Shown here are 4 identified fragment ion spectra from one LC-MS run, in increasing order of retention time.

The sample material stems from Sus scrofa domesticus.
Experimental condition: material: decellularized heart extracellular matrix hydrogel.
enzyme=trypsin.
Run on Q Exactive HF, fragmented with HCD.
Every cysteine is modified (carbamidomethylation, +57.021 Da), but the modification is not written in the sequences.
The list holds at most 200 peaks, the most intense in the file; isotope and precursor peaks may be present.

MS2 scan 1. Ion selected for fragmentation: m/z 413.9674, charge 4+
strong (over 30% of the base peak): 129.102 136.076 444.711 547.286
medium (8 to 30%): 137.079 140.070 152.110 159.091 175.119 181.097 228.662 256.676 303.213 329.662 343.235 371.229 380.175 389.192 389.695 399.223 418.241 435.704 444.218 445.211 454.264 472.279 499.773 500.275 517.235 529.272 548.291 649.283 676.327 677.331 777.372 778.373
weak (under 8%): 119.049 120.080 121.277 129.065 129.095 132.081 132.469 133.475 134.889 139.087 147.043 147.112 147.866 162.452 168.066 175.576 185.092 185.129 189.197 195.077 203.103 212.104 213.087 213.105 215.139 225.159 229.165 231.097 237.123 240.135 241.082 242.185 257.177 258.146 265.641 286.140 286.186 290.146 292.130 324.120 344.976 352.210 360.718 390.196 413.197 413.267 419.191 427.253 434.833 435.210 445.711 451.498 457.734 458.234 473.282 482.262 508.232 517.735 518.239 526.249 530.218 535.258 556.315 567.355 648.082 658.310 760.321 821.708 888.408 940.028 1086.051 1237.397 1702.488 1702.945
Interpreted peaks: 147.112 (y1 +K) | 303.213 (y2 +R) | 152.110 (y2^2) | 418.241 (y3 +D) | 547.286 (y4 +E) | 676.327 (y5 +E) | 777.372 (y6 +T) | 389.192 (y6^2) | 242.185 (b2 +IK) | 371.229 (b3 +E) | 129.102 (y1-18) | 286.186 (y2-17) | 529.272 (y4-18) | 658.310 (y5-18) | 329.662 (y5-18^2) | 888.408 (y7-17) | 444.218 (y7-18^2) | 444.711 (y7-17^2) | 225.159 (b2-17) | 567.355 (b5-18) | 343.235 (a3) | 203.103 (int(TE-28)) | 213.087 (int(TE-18)) | 215.139 (int(LT)) | 231.097 (int(TE)) | 240.135 (int(KE-18)) | 258.146 (int(KE)) | 292.130 (int(YQ)) | 472.279 (int(KELT)) | 530.218 (int(EEDR)) | 136.076 (Imm-Y) | 137.079 (Imm-Y isotope) | 389.695 (y6^2 isotope) | 390.196 (y6^2 2nd isotope) | 445.211 (y7-17^2 isotope) | 445.711 (y7-17^2 2nd isotope) | 473.282 (int(KELT) isotope) | 548.291 (y4 isotope) | 677.331 (y5 isotope) | 778.373 (y6 isotope)
Candidate peptides:
  IKELTYQTEEDRK (firm)
Mods: none | Formula: C71H117N19O26

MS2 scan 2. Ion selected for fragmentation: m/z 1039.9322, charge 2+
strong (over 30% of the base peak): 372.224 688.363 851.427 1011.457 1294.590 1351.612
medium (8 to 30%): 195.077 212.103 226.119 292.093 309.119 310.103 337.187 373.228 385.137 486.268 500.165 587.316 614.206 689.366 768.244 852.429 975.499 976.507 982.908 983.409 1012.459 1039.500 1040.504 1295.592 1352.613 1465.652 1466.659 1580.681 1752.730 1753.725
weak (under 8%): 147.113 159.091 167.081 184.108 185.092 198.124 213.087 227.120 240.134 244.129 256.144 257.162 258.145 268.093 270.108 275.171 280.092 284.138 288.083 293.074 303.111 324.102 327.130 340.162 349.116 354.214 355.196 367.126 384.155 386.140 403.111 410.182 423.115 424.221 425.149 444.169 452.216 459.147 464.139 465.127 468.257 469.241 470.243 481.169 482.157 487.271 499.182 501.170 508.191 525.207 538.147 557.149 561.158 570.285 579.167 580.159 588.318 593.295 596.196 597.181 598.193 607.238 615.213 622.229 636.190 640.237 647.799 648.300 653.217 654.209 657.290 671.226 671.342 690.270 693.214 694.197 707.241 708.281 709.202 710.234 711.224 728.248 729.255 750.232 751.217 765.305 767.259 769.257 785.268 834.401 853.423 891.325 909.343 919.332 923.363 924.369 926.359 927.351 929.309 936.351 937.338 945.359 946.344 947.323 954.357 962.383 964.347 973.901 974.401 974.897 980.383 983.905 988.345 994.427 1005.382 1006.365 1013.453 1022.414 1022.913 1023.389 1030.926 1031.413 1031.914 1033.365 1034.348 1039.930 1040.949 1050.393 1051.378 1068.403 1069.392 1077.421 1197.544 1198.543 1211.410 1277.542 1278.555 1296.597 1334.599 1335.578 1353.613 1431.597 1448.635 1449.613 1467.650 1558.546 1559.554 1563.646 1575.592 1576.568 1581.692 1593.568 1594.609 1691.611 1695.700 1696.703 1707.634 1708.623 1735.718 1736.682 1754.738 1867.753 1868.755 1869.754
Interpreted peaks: 147.113 (y1 +K) | 275.171 (y2 +Q) | 372.224 (y3 +P) | 486.268 (y4 +N) | 587.316 (y5 +T) | 688.363 (y6 +T) | 851.427 (y7 +Y) | 1011.457 (y8 +C) | 1197.544 (y9 +W) | 1294.590 (y10 +P) | 647.799 (y10^2) | 1351.612 (y11 +G) | 1465.652 (y12 +N) | 1580.681 (y13 +D) | 1695.700 (y14 +D) | 1752.730 (y15 +G) | 1867.753 (y16 +D) | 982.908 (y17^2 +P) | 212.103 (b2 +NP) | 327.130 (b3 +D) | 384.155 (b4 +G) | 499.182 (b5 +D) | 614.206 (b6 +D) | 728.248 (b7 +N) | 785.268 (b8 +G) | 1068.403 (b10 +PW) | 1707.634 (b15) | 257.162 (y2-18) | 258.145 (y2-17) | 354.214 (y3-18) | 355.196 (y3-17) | 468.257 (y4-18) | 469.241 (y4-17) | 570.285 (y5-17) | 671.342 (y6-17) | 834.401 (y7-17) | 994.427 (y8-17) | 1448.635 (y12-17) | 1563.646 (y13-17) | 1735.718 (y15-17) | 973.901 (y17-18^2) | 974.401 (y17-17^2) | 195.077 (b2-17) | 309.119 (b3-18) | 310.103 (b3-17) | 367.126 (b4-17) | 481.169 (b5-18) | 482.157 (b5-17) | 596.196 (b6-18) | 597.181 (b6-17) | 710.234 (b7-18) | 711.224 (b7-17) | 767.259 (b8-18) | 768.244 (b8-17) | 1050.393 (b10-18) | 1051.378 (b10-17) | 1211.410 (b11-17) | 1575.592 (b14-18) | 1576.568 (b14-17) | 184.108 (a2) | 1030.926 (prec-18^2) | 1031.413 (prec-17^2) | 1039.930 (prec^2) | 185.092 (int(PD-28)) | 198.124 (int(PQ-28)) | 213.087 (int(PD)) | 226.119 (int(PQ)) | 256.144 (int(PW-28)) | 270.108 (int(PDG)) | 284.138 (int(PW)) | 288.083 (int(DGD)) | 324.102 (int(CY)) | 340.162 (int(NPQ)) | 385.137 (int(PDGD)) | 403.111 (int(DGDD)) | 425.149 (int(CYT)) | 444.169 (int(PWC)) | 500.165 (int(PDGDD)) | 607.238 (int(PWCY)) | 708.281 (int(PWCYT)) | 159.091 (Imm-W) | 227.120 (int(PQ) isotope) | 373.228 (y3 isotope) | 386.140 (int(PDGD) isotope) | 470.243 (y4-17 isotope) | 487.271 (y4 isotope) | 501.170 (int(PDGDD) isotope) | 588.318 (y5 isotope) | 615.213 (b6 isotope) | 648.300 (y10^2 isotope) | 689.366 (y6 isotope) | 729.255 (b7 isotope) | 852.429 (y7 isotope) | 974.897 (y17-17^2 isotope) | 983.409 (y17^2 isotope) | 983.905 (y17^2 2nd isotope) | 1012.459 (y8 isotope) | 1013.453 (y8 2nd isotope) | 1031.914 (prec-17^2 isotope) | 1198.543 (y9 isotope) | 1295.592 (y10 isotope) | 1296.597 (y10 2nd isotope) | 1352.613 (y11 isotope) | 1353.613 (y11 2nd isotope) | 1466.659 (y12 isotope) | 1467.650 (y12 2nd isotope) | 1581.692 (y13 isotope) | 1696.703 (y14 isotope) | 1708.623 (b15 isotope) | 1753.725 (y15 isotope) | 1754.738 (y15 2nd isotope) | 1868.755 (y16 isotope) | 1869.754 (y16 2nd isotope)
Candidate peptides:
  NPDGDDNGPWCYTTNPQK (firm)
Mods: only the fixed ones | Formula: C87H123N25O33S

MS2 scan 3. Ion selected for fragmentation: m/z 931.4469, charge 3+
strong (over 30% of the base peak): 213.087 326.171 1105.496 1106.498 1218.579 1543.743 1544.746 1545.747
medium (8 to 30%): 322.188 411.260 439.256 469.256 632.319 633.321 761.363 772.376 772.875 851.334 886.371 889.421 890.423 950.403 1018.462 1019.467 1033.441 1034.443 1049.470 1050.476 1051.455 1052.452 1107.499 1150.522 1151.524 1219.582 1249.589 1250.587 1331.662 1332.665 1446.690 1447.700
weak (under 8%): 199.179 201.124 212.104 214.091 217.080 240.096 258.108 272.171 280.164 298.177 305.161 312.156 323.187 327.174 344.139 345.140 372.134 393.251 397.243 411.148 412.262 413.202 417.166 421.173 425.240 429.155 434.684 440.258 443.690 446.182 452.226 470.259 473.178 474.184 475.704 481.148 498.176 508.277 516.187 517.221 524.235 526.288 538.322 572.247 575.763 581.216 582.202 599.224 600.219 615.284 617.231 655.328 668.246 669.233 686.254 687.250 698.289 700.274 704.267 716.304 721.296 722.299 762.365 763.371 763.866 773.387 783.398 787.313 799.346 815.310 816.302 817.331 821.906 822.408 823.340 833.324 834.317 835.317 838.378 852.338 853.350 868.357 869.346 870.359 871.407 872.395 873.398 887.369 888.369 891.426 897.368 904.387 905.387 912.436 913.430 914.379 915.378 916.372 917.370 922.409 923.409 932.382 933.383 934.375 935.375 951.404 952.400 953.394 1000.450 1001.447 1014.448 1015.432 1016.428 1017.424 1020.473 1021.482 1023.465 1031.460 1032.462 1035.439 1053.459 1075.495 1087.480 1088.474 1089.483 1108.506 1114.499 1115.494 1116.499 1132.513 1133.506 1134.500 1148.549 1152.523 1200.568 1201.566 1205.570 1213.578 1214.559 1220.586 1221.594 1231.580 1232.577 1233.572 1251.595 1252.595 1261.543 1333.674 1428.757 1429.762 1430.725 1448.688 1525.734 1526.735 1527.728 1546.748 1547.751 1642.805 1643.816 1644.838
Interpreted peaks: 322.188 (y2 +FR) | 469.256 (y3 +F) | 632.319 (y4 +Y) | 761.363 (y5 +E) | 889.421 (y6 +Q) | 1018.462 (y7 +E) | 1105.496 (y8 +S) | 1218.579 (y9 +I) | 1331.662 (y10 +L) | 1446.690 (y11 +D) | 1543.743 (y12 +P) | 772.376 (y12^2) | 1642.805 (y13 +V) | 821.906 (y13^2) | 201.124 (b2 +VT) | 298.177 (b3 +P) | 572.247 (b5 +NC) | 716.304 (b7 +GS) | 904.387 (b9 +TS) | 1051.455 (b10 +F) | 1150.522 (b11 +V) | 1249.589 (b12 +V) | 305.161 (y2-17) | 452.226 (y3-17) | 871.407 (y6-18) | 872.395 (y6-17) | 1000.450 (y7-18) | 1087.480 (y8-18) | 1088.474 (y8-17) | 1200.568 (y9-18) | 1525.734 (y12-18) | 280.164 (b3-18) | 698.289 (b7-18) | 799.346 (b8-18) | 886.371 (b9-18) | 1033.441 (b10-18) | 1132.513 (b11-18) | 1231.580 (b12-18) | 1221.594 (a12) | 212.104 (int(PN)) | 213.087 (int(PD)) | 217.080 (int(SE)) | 240.096 (int(EQ-18)) | 258.108 (int(EQ)) | 312.156 (int(VPD)) | 326.171 (int(PDL)) | 345.140 (int(SEQ)) | 372.134 (int(PNC)) | 421.173 (int(QEY)) | 425.240 (int(VPDL)) | 429.155 (int(PNCG)) | 439.256 (int(PDLI)) | 473.178 (int(TPNC)) | 474.184 (int(SEQE)) | 516.187 (int(PNCGS)) | 526.288 (int(PDLIS)) | 617.231 (int(PNCGST)) | 655.328 (int(PDLISE)) | 214.091 (int(PD) isotope) | 327.174 (int(PDL) isotope) | 440.258 (int(PDLI) isotope) | 470.259 (y3 isotope) | 633.321 (y4 isotope) | 762.365 (y5 isotope) | 763.371 (y5 2nd isotope) | 772.875 (y12^2 isotope) | 822.408 (y13^2 isotope) | 873.398 (y6-17 isotope) | 887.369 (b9-18 isotope) | 888.369 (b9-18 2nd isotope) | 890.423 (y6 isotope) | 891.426 (y6 2nd isotope) | 905.387 (b9 isotope) | 1001.447 (y7-18 isotope) | 1019.467 (y7 isotope) | 1020.473 (y7 2nd isotope) | 1021.482 (y7 3rd isotope) | 1034.443 (b10-18 isotope) | 1035.439 (b10-18 2nd isotope) | 1052.452 (b10 isotope) | 1053.459 (b10 2nd isotope) | 1089.483 (y8-17 isotope) | 1106.498 (y8 isotope) | 1107.499 (y8 2nd isotope) | 1108.506 (y8 3rd isotope) | 1151.524 (b11 isotope) | 1152.523 (b11 2nd isotope) | 1201.566 (y9-18 isotope) | 1219.582 (y9 isotope) | 1220.586 (y9 2nd isotope) | 1232.577 (b12-18 isotope) | 1233.572 (b12-18 2nd isotope) | 1250.587 (b12 isotope) | 1251.595 (b12 2nd isotope) | 1252.595 (b12 3rd isotope) | 1332.665 (y10 isotope) | 1333.674 (y10 2nd isotope) | 1447.700 (y11 isotope) | 1526.735 (y12-18 isotope) | 1527.728 (y12-18 2nd isotope) | 1544.746 (y12 isotope) | 1545.747 (y12 2nd isotope) | 1546.748 (y12 3rd isotope) | 1643.816 (y13 isotope)
Candidate peptides:
  VTPNCGSTSFVVPDLISEQEYFFR (firm)
Mods: only the fixed ones | Formula: C126H186N30O40S

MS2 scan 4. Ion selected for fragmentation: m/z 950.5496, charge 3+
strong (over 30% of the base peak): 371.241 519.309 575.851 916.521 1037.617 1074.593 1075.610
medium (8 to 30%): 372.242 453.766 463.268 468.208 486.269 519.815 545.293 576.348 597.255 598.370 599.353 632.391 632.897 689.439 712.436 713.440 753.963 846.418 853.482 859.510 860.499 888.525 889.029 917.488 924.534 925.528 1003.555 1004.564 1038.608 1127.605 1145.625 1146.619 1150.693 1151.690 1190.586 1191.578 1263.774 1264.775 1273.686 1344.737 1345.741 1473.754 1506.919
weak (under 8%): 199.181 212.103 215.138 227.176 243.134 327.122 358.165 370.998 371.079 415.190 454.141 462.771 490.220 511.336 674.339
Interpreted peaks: 371.241 (y3 +PVR) | 486.269 (y4 +D) | 599.353 (y5 +L) | 712.436 (y6 +L) | 859.510 (y7 +F) | 916.521 (y8 +G) | 1003.555 (y9 +S) | 1074.593 (y10 +A) | 1145.625 (y11 +A) | 1273.686 (y12 +Q) | 1344.737 (y13 +A) | 1473.754 (y14 +E) | 511.336 (b4) | 598.370 (b5 +S) | 853.482 (b8 +PGT) | 924.534 (b9 +A) | 462.771 (b9^2) | 1037.617 (b10 +L) | 519.309 (b10^2) | 1150.693 (b11 +I) | 575.851 (b11^2) | 1263.774 (b12 +L) | 632.391 (b12^2) | 888.525 (b17^2) | 1127.605 (y11-18) | 453.766 (b9-18^2) | 199.181 (int(LL-28)) | 215.138 (int(LE-28)) | 227.176 (int(LL)) | 243.134 (int(LE)) | 372.242 (y3 isotope) | 519.815 (b10^2 isotope) | 576.348 (b11^2 isotope) | 632.897 (b12^2 isotope) | 713.440 (y6 isotope) | 889.029 (b17^2 isotope) | 1004.564 (y9 isotope) | 1146.619 (y11 isotope) | 1151.690 (b11 isotope) | 1264.775 (b12 isotope) | 1345.741 (y13 isotope)
Candidate peptides:
  RQLLSPGTALILLEAQAASGFLLDPVR (firm)
Mods: none | Formula: C129H217N35O37